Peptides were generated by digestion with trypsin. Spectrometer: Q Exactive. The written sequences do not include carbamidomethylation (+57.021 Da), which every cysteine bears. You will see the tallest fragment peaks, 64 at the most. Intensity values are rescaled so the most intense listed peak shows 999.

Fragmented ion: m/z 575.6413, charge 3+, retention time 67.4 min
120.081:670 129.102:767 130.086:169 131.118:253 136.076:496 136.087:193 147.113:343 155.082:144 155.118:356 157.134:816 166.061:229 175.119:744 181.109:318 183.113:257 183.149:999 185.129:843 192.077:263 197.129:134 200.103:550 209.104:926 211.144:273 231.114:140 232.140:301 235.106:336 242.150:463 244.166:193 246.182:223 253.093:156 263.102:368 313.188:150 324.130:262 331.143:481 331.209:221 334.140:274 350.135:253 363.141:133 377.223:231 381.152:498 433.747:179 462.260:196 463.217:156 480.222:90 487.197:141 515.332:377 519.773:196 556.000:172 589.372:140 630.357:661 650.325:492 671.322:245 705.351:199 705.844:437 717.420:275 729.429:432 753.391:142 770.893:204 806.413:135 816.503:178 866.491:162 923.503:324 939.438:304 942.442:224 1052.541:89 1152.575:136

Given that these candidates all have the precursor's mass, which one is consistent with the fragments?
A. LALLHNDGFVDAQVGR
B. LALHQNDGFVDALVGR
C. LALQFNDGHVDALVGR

C, which is LALQFNDGHVDALVGR. b and y ions matched to peaks: 6 for A, 9 for B and 16 for C.

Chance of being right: 99%
Fragment assignments: 120.08 imm(F); 157.13 a2; 175.12 y1; 185.13 b2; 232.14 y2; 313.19 int(ALQ); 331.21 y3; 433.75 y8^2; 462.26 y9^2; 515.33 y5; 519.77 y10^2; 630.36 y6; 650.33 y12^2; 705.35 y13-18^2; 705.84 y13-17^2; 729.43 y7; 770.89 y14^2; 806.41 y15^2; 866.49 y8; 923.50 y9; 1152.58 y11